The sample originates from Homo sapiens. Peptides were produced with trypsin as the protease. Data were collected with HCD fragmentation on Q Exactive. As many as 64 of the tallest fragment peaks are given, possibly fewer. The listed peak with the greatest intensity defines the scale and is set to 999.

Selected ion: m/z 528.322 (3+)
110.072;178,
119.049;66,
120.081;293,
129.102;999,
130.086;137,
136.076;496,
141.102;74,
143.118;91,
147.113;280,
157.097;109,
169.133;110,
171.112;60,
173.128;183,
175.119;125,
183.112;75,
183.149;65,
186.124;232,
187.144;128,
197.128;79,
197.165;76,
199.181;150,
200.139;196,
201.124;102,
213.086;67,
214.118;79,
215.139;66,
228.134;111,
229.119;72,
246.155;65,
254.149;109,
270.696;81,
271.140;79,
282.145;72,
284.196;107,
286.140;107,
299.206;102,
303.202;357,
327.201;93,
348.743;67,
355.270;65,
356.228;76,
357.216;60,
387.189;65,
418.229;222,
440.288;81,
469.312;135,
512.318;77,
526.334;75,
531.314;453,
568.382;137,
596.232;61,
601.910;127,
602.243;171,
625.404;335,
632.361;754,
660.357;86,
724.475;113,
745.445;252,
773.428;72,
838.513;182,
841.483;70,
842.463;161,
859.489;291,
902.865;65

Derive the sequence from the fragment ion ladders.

A precursor at m/z 528.322 with charge 3+ means a neutral mass of 1581.944 Da.

y series, read from the C-terminus, starting from water plus a proton (19.018):
y1 147.113: +128.095 = K
y? 303.202: +156.089 = a gap (could be R, or G + V, in either order)
y? 418.229: +115.027 = D
y? 531.314: +113.085 = L/I
y? 632.361: +101.047 = T
y? 745.445: +113.084 = L/I
y? 859.489: +114.044 = N
Whole peptide (MH+) minus the last y ion: 723.46 = unidentified residues

The b ions, taken from the N-terminus, build up from a proton (1.007):
b2 186.124: +185.117 = a gap (could be G + K, in either order)
b3 299.206: +113.082 = L/I
b4 356.228: +57.022 = G
b5 469.312: +113.084 = L/I
b6 568.382: +99.070 = V
b7 625.404: +57.022 = G
b8 724.475: +99.071 = V
b9 838.513: +114.038 = N

Together the steps give (185.117 Da)LGLVGVNLTLD(156.089 Da)K, with each open stretch written as its mass. Mass does not tell L from I, so L stands for either.

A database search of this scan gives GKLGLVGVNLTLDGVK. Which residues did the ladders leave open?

GK weighs 185.116, for the gap of 185.117.
GV weighs 156.090, for the gap of 156.089.
Its calculated mass is 1581.945 Da, and the precursor gives 1581.944.

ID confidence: 99%
Annotation:
147.113,y1+
303.202,y3+
418.229,y4+
531.314,y5+
632.361,y6+
745.445,y7+
859.489,y8+
186.124,b2+
299.206,b3+
356.228,b4+
469.312,b5+
568.382,b6+
625.404,b7+
724.475,b8+
838.513,b9+
129.102,y1-H2O+
130.086,y1-NH3+
841.483,y8-H2O+
842.463,y8-NH3+
141.102,b3-H2O++
143.118,internal-LG-CO
157.097,internal-VG
171.112,internal-LG
187.144,internal-LT-CO
197.128,internal-LT-H2O
200.139,internal-NL-CO
201.124,internal-LD-CO
214.118,internal-VN
215.139,internal-LT
228.134,internal-NL
229.119,internal-LD
271.140,internal-GVN
284.196,internal-LGL
286.140,internal-LDG
327.201,internal-VNL
387.189,internal-TLDG